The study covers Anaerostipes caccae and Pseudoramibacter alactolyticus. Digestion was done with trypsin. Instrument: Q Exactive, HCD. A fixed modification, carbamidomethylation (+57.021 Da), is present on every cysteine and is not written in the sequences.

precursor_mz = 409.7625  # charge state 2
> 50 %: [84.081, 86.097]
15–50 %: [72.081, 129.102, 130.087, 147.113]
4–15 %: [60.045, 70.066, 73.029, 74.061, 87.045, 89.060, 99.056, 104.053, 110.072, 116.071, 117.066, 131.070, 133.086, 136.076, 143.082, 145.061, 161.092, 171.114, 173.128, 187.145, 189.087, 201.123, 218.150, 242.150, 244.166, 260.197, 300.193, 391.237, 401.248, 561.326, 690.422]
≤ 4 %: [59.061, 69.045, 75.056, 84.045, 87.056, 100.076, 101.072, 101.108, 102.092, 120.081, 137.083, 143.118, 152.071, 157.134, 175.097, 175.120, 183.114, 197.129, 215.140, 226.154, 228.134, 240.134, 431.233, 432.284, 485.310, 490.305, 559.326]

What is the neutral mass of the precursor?
Subtract 1.00728 from the m/z and multiply the result by 2: 817.510 Da.

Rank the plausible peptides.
{"KSLVMLK": "99%"}

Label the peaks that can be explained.
- S immonium, 60.045
- V immonium, 72.081
- K-NH3 immonium, 84.081
- L/I immonium, 86.097
- a1, 101.108
- M immonium, 104.053
- y1-H2O, 129.102
- y1-NH3, 130.087
- y1, 147.113
- y2, 260.197
- internal SLV, 300.193
- y3, 391.237
- precursor-NH3++, 401.248
- internal SLVM, 431.233
- y4, 490.305
- b5, 559.326
- y6, 690.422